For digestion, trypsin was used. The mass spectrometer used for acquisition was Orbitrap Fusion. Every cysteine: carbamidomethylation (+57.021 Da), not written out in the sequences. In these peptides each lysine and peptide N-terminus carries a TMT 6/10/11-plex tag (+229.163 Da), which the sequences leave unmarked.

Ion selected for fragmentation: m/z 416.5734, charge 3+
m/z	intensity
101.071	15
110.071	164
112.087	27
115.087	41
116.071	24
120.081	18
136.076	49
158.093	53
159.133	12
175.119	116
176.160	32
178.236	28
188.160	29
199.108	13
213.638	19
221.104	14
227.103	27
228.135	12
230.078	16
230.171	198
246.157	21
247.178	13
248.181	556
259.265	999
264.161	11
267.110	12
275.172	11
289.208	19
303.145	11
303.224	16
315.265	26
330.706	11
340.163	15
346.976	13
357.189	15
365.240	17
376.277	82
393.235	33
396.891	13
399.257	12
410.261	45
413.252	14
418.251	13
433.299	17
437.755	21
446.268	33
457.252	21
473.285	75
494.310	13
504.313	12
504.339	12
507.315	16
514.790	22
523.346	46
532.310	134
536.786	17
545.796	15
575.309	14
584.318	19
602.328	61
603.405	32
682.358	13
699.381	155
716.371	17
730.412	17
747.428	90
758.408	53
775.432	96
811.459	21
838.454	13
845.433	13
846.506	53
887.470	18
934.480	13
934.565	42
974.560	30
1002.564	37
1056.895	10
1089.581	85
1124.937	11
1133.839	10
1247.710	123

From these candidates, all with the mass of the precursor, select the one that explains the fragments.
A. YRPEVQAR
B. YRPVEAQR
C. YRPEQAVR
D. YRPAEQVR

A

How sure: near certain
Interpreted peaks: 230.171 (cleaved tag), 699.381 (y6), 532.310 (b2-NH3), 1247.710 (precursor), 175.119 (y1), 775.432 (b4), 473.285 (y4), 602.328 (y5), 158.093 (y1-NH3), 758.408 (b4-NH3), 136.076 (imm(Y)), 1002.564 (b6), 393.235 (b1), 974.560 (a6), 112.087 (imm(R-NH3)), 246.157 (y2), 437.755 (b5++), 584.318 (y5-H2O), 365.240 (a1), 101.071 (imm(Q)), 357.189 (y3-NH3), 682.358 (y6-NH3), 838.454 (y7-NH3), 275.172 (b2++)